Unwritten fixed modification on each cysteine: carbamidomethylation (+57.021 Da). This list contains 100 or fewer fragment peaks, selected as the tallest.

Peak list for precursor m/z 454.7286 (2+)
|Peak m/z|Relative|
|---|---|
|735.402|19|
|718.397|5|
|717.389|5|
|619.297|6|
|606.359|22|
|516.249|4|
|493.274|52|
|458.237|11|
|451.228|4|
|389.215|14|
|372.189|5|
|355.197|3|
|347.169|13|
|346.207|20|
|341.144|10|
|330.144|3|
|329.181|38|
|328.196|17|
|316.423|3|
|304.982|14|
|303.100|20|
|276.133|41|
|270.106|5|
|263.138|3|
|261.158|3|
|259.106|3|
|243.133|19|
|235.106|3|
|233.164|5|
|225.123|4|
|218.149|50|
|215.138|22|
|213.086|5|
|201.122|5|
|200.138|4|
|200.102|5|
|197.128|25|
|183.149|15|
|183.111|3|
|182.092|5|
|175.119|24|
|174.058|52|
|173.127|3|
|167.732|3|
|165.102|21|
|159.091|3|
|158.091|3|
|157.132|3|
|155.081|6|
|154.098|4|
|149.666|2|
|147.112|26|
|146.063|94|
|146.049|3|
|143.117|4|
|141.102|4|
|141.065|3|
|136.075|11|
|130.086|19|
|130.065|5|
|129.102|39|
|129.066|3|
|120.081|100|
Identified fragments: 147.112 is y1; 218.149 is y2; 346.207 is y3; 493.274 is y4; 606.359 is y5; 735.402 is y6; 174.058 is b1; 303.100 is b2; 129.102 is y1-H2O; 130.086 is y1-NH3; 200.138 is y2-H2O; 201.122 is y2-NH3; 328.196 is y3-H2O; 329.181 is y3-NH3; 717.389 is y6-H2O; 146.063 is a1; 200.102 is internal QA; 215.138 is internal EL-CO; 225.123 is internal EL-H2O; 233.164 is internal LF-CO; 243.133 is internal EL; 261.158 is internal LF; 276.133 is internal FQ; 347.169 is internal FQA; 389.215 is internal LFQ; 120.081 is immonium F
Proposed peptides:
- [Acetyl]-MELFQAK - high, 99%
Modified residues: acetylation on the N-terminus
Theoretical neutral mass: 907.4473 Da
Bond coverage: 6 of 6
Species: Mus musculus
Stretches of unproven order: none

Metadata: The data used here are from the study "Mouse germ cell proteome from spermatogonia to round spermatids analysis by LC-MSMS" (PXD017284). Biological source: Mus musculus. The sample: material: male germ cells; fraction: fraction 3. Enzyme used for proteolysis: trypsin. Precursors were fragmented using HCD; instrument: Q Exactive HF.